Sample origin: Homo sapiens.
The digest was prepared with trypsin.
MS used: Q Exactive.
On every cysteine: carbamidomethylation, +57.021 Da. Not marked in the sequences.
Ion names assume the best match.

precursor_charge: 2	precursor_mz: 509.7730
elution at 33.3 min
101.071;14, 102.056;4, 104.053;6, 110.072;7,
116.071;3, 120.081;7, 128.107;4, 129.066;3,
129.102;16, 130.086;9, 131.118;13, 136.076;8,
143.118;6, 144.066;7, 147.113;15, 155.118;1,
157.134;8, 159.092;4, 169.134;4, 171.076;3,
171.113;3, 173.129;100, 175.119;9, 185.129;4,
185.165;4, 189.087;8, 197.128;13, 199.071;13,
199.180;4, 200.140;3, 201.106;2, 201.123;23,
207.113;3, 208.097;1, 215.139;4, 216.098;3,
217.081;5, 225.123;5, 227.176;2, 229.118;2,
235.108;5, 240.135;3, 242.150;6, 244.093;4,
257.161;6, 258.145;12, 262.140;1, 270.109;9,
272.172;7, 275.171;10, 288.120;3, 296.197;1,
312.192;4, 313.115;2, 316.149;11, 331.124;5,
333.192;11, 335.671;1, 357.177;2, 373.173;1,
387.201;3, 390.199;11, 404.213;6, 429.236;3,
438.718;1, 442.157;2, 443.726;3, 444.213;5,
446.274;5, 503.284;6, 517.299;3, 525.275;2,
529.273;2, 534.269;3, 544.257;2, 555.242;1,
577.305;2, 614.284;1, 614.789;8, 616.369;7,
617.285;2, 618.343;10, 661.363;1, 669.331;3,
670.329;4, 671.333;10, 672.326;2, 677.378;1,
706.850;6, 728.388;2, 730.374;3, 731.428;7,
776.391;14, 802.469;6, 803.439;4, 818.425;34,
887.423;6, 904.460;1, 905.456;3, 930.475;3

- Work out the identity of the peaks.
  173.129	a(2)
818.425	y(7)
201.123	b(2)
129.102	y(1)-H2O
147.113	y(1)
101.071	immonium Q
258.145	y(2)-NH3
390.199	y(3)
316.149	SDL internal
275.171	y(2)
130.086	y(1)-NH3
616.369	y(5)
257.161	y(2)-H2O
503.284	y(4)
429.236	SDLI internal
357.177	IDQ internal
373.173	y(3)-NH3

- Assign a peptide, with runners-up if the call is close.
  TVSDLIDQK
Conf.: 99%

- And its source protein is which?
  Eukaryotic translation initiation factor 3 subunit L (EIF3L, Q9Y262), residues 62 to 70.

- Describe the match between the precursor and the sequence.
  Theory gives m/z 509.7744; the error is then -2.7 ppm.

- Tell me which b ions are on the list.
  b2.